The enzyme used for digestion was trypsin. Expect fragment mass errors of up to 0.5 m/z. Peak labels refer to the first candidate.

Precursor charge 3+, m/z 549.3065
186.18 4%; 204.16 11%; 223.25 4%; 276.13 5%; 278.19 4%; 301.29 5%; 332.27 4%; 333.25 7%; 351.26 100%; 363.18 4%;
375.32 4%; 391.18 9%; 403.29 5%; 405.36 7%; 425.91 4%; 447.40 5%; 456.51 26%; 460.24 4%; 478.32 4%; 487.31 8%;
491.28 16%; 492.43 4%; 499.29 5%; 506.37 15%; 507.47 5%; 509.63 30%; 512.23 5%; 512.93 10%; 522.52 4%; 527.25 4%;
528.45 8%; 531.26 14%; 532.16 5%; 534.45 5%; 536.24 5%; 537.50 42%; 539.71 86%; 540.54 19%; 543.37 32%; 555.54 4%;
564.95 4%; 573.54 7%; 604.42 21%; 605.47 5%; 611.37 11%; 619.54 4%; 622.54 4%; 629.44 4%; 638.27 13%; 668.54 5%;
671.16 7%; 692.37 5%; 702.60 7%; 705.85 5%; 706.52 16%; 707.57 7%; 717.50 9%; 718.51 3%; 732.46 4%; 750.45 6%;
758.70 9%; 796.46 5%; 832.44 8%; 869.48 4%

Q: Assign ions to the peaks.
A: 491.28 [y5] | 604.42 [y6 +L] | 717.50 [y7 +I] | 832.44 [y8 +D] | 509.63 [y10++ +GK] | 638.27 [y12++ +KE] | 702.60 [y13++ +E] | 506.37 [y14+++ +L] | 611.37 [b5-H2O] | 456.51 [b8-H2O++] | 512.93 [b9-H2O++] | 543.37 [precursor-H2O+++] | 492.43 [y5 iso1] | 605.47 [y6 iso1] | 718.51 [y7 iso1]

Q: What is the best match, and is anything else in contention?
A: {"ELEKEGKDILTTAAK": "99%"}

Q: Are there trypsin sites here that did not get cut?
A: The sequence shows 2: after K4 and K7.

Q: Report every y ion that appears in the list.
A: y5, y6, y7, y8, y10, y12, y13 and y14.

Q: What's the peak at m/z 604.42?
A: m/z 604.42 corresponds to y6, i.e. the last 6 residues (LTTAAK), charge 1+.